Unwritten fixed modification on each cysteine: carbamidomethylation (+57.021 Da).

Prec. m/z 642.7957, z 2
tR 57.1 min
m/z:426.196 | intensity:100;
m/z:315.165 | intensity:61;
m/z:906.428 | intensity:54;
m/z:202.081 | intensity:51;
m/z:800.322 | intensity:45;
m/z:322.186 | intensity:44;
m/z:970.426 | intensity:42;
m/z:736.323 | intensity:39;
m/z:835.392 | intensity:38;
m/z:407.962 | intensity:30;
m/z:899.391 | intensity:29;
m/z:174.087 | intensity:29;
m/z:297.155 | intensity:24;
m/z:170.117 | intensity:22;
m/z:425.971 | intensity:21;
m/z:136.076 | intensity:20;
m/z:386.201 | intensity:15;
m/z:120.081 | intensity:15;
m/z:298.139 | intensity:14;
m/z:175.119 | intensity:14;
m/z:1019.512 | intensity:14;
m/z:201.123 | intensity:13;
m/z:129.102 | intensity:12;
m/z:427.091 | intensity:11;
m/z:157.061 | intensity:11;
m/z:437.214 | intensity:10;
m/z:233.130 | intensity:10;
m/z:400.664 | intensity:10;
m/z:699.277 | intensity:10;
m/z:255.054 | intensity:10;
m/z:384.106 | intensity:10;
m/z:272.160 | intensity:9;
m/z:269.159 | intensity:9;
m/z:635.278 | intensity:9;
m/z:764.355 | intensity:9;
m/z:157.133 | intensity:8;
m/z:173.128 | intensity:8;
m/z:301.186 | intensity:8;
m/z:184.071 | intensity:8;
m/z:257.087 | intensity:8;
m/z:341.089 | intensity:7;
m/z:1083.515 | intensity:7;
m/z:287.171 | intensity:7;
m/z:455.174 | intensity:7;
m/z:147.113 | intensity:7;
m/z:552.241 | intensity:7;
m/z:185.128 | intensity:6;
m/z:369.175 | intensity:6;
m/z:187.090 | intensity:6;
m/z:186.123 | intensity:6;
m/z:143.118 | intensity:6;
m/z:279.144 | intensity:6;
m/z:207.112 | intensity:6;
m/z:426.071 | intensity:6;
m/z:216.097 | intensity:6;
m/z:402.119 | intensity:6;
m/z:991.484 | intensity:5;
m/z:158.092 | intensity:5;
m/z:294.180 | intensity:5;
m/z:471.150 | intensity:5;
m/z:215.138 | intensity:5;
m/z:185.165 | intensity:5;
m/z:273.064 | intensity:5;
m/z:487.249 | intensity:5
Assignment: NSLAVTM(+15.99)DDFR, 0.99
Chemical formula: C53H85N15O20S | Calculated monoisotopic mass: 1283.5816 Da | Mass error: -3.7 ppm | Matched intensity: 62% | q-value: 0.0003 | Measured neutral mass: 1283.577 Da | Peptide ends: one end was not made by the enzyme | Stretches of unproven order: N1-S2
Ion assignments:
  175.119 y1+
  322.186 y2+
  437.214 y3+
  552.241 y4+
  699.277 y5+
  800.322 y6+
  400.664 y6++
  899.391 y7+
  970.426 y8+
  1083.515 y9+
  202.081 b2+
  315.165 b3+
  386.201 b4+
  158.092 y1-NH3+
  635.278 y5-CH4SO+
  736.323 y6-CH4SO+
  835.392 y7-CH4SO+
  906.428 y8-CH4SO+
  1019.512 y9-CH4SO+
  184.071 b2-H2O+
  297.155 b3-H2O+
  298.139 b3-NH3+
  369.175 b4-NH3+
  174.087 a2+
  287.171 a3+
  157.133 internal LA-CO
  173.128 internal SL-CO
  185.128 internal LA
  201.123 internal SL
  272.160 internal SLA
  120.081 immonium F

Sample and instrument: The sample is from Homo sapiens. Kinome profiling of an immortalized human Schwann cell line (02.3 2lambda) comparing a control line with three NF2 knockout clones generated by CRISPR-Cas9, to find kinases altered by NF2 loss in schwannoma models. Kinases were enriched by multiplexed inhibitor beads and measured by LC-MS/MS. Peptides were generated by digestion with trypsin. The measurements used Q Exactive HF as the mass spectrometer and HCD for fragmentation.